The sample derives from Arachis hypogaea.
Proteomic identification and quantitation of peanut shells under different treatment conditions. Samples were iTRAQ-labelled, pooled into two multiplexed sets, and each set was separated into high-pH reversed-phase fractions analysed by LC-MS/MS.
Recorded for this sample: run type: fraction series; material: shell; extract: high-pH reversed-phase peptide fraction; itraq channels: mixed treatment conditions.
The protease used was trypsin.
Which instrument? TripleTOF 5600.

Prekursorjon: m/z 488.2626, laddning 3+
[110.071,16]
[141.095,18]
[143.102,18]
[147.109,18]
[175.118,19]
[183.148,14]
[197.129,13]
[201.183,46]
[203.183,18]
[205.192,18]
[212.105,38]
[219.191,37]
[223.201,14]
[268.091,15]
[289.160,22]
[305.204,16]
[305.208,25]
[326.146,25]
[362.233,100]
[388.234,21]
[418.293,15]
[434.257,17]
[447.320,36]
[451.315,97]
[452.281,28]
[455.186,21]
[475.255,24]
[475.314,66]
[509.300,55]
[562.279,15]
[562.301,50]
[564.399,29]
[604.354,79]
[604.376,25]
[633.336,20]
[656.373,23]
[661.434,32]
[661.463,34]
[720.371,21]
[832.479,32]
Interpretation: (+304.21)-FGFSSASSVGGR (confident)
PTMs: an iTRAQ 8-plex tag on the N-terminus; Chemical formula: C57[13C]7H99N18[15N]O20; Theoretical neutral mass: 1461.7519 Da; Mass error: +9.6 ppm; Share of listed intensity explained: 23%; Backbone bonds with an ion: 10 of 11; Order not shown by the fragments: none
Fragment assignments: 175.12 y1, 289.16 y3, 388.23 y4, 452.28 b1, 475.26 y5, 509.30 b2, 562.30 y6, 633.34 y7, 656.37 b3, 720.37 y8